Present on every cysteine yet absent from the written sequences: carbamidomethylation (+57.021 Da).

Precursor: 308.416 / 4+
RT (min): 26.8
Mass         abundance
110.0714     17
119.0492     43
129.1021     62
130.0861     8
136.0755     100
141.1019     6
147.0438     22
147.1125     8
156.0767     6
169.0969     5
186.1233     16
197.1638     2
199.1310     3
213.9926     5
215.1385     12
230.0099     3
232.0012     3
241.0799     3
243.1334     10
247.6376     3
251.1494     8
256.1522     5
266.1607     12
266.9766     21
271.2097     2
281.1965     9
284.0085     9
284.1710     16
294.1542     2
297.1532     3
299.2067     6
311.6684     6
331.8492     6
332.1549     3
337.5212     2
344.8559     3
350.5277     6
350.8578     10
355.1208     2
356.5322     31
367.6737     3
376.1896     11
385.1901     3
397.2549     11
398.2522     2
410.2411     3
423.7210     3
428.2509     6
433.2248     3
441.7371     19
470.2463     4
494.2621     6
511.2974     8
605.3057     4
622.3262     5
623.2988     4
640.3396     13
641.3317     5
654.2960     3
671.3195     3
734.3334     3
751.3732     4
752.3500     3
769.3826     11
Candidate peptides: {"YGKLEENLHK": "near certain"}
PTMs: none | Monoisotopic mass: 1229.6404 Da | Explained intensity: 66% | Organism: Homo sapiens | Neutral mass: 1229.635 Da | Residues the ladder does not order: none
Assignments:
imm(H)	110.07
y1-H2O	129.10
y1-NH3	130.09
imm(Y)	136.08
y1	147.11
int. GK	186.12
y3²⁺	199.13
int. LE-CO	215.14
int. LE	243.13
y4-NH3²⁺	247.64
int. LH	251.15
y4²⁺	256.15
y2-H2O	266.16
y2	284.17
int. GKL	299.21
y5-H2O²⁺	311.67
y8³⁺	337.52
y9³⁺	356.53
y6-H2O²⁺	376.19
y6²⁺	385.19
y3	397.25
int. GKLE	428.25
y7-NH3²⁺	433.22
y7²⁺	441.74
y4	511.30
y5-H2O	622.33
y5	640.34
y6-H2O	751.37
y6-NH3	752.35
y6	769.38

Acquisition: The sample originates from Homo sapiens. The method of fragmentation was HCD.